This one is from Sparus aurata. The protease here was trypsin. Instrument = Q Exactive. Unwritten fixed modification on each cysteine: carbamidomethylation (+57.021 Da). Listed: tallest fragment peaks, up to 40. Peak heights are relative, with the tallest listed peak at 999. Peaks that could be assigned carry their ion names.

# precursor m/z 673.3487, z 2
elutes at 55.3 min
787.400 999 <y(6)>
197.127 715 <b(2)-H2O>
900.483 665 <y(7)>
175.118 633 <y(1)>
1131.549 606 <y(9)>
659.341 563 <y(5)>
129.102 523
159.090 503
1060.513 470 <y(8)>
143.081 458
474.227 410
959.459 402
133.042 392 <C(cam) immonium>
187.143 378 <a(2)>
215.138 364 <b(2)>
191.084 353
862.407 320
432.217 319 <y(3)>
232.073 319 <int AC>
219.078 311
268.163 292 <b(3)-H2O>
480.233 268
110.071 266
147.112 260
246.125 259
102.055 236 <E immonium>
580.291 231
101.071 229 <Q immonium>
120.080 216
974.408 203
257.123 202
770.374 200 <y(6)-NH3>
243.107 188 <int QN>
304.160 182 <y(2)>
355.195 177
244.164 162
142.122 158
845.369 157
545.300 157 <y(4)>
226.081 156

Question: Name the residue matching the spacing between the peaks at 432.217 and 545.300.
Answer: Subtraction gives 113.083, which matches the residue mass of leucine or isoleucine (L/I) (113.084).

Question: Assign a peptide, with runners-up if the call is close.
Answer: LTACIQNLQER
Match probability: 0.99

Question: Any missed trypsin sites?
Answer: Count: 0.

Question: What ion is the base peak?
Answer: The signal at m/z 787.400 corresponds to y(6), namely the last 6 residues (QNLQER), charge 1+.

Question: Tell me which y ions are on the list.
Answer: y1, y2, y3, y4, y5, y6, y7, y8 and y9.